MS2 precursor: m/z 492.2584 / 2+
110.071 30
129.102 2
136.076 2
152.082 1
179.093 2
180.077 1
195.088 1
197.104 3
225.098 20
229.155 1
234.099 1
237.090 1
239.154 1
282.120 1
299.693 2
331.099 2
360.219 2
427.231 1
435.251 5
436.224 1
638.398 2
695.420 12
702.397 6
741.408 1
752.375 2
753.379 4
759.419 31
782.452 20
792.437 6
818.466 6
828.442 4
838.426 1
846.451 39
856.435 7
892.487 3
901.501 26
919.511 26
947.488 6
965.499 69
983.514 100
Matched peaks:
110.071 → imm. H
197.104 → a2
225.098 → b2
237.090 → y2
282.120 → b3
638.398 → y6-CH4SO
695.420 → y7-CH4SO
702.397 → y6
759.419 → y7
782.452 → y8-CH4SO
818.466 → b8
828.442 → y8-H2O
846.451 → y8
983.514 → p
Candidates:
  HSGPLRVAM[+15.9949]: 99%
Calculated mass: 982.5018 Da; Matched intensity: 61%; Species: Homo sapiens

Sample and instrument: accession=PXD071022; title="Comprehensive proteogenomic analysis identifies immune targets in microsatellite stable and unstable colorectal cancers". organism=Homo sapiens. Experimental condition: material: primary tumor tissue (colon); clinical group: colorectal adenocarcinoma; extract: HLA class I peptides (W6/32 immunoprecipitation). Keep in mind that nobody digested this sample with a protease before measuring it. Which instrument? Orbitrap Ascend.